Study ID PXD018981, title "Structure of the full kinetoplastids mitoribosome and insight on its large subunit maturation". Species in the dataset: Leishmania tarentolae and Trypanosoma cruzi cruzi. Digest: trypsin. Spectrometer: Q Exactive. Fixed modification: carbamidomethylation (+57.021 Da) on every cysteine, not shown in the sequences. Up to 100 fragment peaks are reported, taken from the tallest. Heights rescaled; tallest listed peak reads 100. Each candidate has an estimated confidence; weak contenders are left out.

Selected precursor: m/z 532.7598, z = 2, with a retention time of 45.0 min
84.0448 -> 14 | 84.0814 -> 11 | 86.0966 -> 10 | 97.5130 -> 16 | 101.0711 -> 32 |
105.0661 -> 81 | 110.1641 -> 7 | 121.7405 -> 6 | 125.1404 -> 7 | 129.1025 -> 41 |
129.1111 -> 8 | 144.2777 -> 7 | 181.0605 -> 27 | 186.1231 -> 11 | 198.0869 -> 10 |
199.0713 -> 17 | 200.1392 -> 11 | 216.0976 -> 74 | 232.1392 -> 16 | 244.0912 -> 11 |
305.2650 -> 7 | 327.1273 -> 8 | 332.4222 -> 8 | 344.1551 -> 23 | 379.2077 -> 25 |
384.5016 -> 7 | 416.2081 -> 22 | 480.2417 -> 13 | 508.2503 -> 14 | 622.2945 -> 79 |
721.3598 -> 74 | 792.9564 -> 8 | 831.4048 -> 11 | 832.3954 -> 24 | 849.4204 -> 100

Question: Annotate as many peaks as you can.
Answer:
mz,ion
232.14,y2
379.21,y3
508.25,y4
622.29,y5
721.36,y6
849.42,y7
216.10,b2
344.16,b3
831.40,y7-H2O
832.40,y7-NH3
416.21,y7-H2O++
480.24,y8-H2O++
198.09,b2-H2O
199.07,b2-NH3
327.13,b3-NH3
244.09,internal NE
84.04,imm E-H2O
101.07,imm Q

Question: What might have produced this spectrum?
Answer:
  SQQVNEFGR [near certain, 99%]

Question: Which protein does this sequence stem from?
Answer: Putative RNA-binding protein (C3747_268g33, A0A2V2VFZ3, Trypanosoma cruzi), residues 188 to 196 (other genes whose proteins hold it: 2).